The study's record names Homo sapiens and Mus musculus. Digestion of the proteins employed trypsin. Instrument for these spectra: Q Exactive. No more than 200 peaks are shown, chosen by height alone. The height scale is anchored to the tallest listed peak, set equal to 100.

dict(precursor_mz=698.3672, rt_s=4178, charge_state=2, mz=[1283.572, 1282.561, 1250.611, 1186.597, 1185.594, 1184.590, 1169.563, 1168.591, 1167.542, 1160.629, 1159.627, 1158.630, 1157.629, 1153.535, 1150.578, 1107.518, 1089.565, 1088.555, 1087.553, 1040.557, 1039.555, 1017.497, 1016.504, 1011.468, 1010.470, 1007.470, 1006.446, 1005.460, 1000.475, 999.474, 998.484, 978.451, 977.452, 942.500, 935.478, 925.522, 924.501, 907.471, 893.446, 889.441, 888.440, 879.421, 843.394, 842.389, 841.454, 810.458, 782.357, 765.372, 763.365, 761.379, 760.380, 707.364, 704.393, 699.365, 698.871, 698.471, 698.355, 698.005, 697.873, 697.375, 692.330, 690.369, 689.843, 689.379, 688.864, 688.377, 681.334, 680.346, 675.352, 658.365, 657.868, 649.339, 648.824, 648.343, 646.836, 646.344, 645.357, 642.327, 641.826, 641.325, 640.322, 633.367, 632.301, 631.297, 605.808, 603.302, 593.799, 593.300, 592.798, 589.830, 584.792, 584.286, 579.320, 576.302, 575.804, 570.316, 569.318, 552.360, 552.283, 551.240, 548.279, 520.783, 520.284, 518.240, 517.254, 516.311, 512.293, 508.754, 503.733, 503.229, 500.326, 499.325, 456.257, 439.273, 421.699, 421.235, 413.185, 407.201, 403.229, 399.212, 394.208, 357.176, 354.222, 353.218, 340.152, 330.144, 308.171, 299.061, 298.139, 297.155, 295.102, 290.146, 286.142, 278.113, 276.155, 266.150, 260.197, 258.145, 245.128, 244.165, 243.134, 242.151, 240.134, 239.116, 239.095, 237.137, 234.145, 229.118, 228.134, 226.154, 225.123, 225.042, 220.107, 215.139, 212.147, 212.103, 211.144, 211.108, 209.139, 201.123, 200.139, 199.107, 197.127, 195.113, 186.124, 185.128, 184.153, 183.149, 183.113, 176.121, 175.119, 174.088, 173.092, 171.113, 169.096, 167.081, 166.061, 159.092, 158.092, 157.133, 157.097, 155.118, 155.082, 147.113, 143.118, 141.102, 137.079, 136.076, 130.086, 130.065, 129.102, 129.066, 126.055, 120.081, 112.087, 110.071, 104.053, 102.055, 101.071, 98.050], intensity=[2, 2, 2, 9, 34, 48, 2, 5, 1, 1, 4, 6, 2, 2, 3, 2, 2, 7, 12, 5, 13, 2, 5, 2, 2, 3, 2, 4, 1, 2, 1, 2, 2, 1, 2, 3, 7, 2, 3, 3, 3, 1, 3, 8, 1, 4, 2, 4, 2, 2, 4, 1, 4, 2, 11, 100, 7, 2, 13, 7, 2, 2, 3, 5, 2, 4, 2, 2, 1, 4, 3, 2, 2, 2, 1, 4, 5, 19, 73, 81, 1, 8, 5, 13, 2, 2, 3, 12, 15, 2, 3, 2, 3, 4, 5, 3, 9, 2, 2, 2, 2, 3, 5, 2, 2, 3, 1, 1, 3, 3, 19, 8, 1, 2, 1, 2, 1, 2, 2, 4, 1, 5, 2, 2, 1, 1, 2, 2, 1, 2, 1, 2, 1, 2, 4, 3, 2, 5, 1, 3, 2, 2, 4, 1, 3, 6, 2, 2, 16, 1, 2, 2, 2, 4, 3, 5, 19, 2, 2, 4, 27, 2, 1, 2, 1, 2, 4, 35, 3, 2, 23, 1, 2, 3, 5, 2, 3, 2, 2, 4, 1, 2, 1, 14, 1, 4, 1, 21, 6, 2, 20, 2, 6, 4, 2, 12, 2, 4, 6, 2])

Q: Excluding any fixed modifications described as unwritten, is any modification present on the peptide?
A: The answer is no.

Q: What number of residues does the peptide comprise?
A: 12 residues long.

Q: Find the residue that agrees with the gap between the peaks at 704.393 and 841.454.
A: The gap amounts to 137.061; the matching residue is histidine (H) at residue mass 137.059.

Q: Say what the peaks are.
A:
147.11 y1 +K
276.16 y2 +E
633.37 y5 +PFI
704.39 y6 +A
841.45 y7 +H
421.24 y7++
942.50 y8 +T
1039.56 y9 +P
520.28 y9++
1168.59 y10 +E
584.79 y10++
228.13 b2 +NI
357.18 b3 +E
692.33 b6 +PTH
763.37 b7 +A
129.10 y1-H2O
130.09 y1-NH3
258.15 y2-H2O
924.50 y8-H2O
1150.58 y10-H2O
575.80 y10-H2O++
211.11 b2-NH3
340.15 b3-NH3
552.28 b10-NH3++
200.14 a2
689.84 parent-NH3++
407.20 internal PTHA
102.06 imm. E
110.07 imm. H
120.08 imm. F
520.78 y9++ M+1
576.30 y10-H2O++ M+1
1040.56 y9 M+1

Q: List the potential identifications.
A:
#1 NIEPTHAPFIEK | 85%
Probable co-eluting peptide: LPPAQQDEIIDR [z=2] - y1 175.12, b2 211.14, y2 290.15, y3 403.23, y4 516.31, y5 645.36, y6 760.38, b8 879.42, y7 888.44, y8 1016.50, y10 1184.59